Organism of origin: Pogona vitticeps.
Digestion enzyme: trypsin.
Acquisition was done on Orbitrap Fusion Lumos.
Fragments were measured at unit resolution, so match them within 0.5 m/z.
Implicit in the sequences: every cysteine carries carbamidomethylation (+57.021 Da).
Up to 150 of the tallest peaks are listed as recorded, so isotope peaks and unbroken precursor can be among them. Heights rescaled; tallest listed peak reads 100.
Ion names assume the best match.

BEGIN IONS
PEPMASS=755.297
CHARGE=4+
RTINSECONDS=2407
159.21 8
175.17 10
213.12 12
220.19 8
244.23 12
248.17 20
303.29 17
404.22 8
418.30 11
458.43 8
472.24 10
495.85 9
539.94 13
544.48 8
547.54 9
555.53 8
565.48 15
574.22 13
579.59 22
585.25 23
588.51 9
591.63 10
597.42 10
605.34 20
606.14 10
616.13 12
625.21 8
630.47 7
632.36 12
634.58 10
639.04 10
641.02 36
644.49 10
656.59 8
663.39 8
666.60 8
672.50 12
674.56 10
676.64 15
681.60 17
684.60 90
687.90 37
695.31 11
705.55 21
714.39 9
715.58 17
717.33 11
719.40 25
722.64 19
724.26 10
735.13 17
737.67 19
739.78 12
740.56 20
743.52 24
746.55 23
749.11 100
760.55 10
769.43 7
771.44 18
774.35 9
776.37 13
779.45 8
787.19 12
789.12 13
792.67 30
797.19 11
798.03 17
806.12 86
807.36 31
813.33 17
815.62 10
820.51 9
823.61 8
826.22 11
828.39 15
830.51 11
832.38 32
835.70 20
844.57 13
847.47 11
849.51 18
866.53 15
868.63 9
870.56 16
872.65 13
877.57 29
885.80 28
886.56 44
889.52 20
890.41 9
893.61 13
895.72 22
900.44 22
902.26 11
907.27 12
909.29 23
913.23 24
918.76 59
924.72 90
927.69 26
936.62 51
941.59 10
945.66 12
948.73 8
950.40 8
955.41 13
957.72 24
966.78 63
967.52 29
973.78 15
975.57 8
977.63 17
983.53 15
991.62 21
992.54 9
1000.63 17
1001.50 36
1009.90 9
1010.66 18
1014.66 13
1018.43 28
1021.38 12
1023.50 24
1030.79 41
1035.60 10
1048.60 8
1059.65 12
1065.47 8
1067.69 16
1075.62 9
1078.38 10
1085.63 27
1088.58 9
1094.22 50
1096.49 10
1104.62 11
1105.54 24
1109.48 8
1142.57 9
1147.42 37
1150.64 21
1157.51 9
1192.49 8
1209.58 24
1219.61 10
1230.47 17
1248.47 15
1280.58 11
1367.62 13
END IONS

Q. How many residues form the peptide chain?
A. Length: 25 residues.

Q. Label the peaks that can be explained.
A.
immonium W 159.21
y1 175.17
a2 220.19
b2 248.17
y3 303.29
y4 418.30
y11^2 641.02
y12^2 684.60
b6 719.40
y13^2 749.11
y14^2 806.12
b7 832.38
y23^3 924.72
y16^2 936.62
y8 967.52
b8 1018.43
y18^2 1094.22
b9 1147.42
y19^2 1150.64
y10 1209.58
b10 1248.47
y11 1280.58
y12 1367.62

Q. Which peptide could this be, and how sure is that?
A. SCSSCHLWETCNESANQCTCKDAGR
Assignment confidence: confident, 99%
Could also be: nothing close

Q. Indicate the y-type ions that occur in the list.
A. y1, y3, y4, y8, y10, y11, y12, y13, y14, y16, y18, y19 and y23.